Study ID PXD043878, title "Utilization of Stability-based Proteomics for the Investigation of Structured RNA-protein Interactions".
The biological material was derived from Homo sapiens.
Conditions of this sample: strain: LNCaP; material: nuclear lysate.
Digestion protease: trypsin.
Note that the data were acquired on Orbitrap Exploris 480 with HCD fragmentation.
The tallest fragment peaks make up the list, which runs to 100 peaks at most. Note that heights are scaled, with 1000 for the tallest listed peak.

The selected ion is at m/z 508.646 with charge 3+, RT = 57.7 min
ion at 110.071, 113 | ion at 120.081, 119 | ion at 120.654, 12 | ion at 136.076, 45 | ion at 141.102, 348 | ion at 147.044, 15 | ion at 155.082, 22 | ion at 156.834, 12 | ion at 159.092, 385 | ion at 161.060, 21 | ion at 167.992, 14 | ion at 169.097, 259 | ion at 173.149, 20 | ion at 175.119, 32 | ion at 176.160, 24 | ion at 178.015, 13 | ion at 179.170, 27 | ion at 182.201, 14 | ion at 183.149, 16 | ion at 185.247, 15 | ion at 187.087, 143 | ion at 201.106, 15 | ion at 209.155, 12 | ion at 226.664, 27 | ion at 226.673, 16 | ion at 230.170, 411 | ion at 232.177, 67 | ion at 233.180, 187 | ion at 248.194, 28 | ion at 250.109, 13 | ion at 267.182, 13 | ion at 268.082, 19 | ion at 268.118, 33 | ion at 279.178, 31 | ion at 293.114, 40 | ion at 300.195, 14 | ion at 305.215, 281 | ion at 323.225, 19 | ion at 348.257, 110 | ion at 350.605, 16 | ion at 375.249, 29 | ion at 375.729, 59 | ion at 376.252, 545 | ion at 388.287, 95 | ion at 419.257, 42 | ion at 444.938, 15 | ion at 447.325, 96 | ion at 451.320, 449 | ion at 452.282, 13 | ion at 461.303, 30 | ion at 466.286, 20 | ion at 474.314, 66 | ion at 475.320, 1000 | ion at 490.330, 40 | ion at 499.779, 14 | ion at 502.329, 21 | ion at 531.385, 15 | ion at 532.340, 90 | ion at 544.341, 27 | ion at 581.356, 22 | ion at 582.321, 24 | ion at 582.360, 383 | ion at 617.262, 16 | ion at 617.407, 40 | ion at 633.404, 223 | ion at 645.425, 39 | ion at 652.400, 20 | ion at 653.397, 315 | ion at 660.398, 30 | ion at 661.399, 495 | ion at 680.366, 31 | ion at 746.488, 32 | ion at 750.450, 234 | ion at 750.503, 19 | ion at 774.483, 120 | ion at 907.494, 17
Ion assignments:
141.102,int(PA-CO)
159.092,Imm-W
169.097,int(PA)
305.215,whole tag
348.257,a1
375.729,y4(2+)
376.252,b1
447.325,a2
451.320,y1
475.320,b2
582.360,y2
633.404,a3
653.397,y3
661.399,b3
746.488,a4
750.450,y4
774.483,b4
Best match: (tmtpro)-AVWLPAMK(tmtpro), very strong, 99%
Mods: a TMTpro tag on the N-terminus and a TMTpro tag on K8; Chemical formula: C60[13C]14H120N12[15N]4O15S; Calculated mass: 1522.9191 Da; Share of listed intensity explained: 69%; Backbone bonds with an ion: 7 of 7; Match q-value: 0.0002; Species: Homo sapiens; Observed mass: 1522.916 Da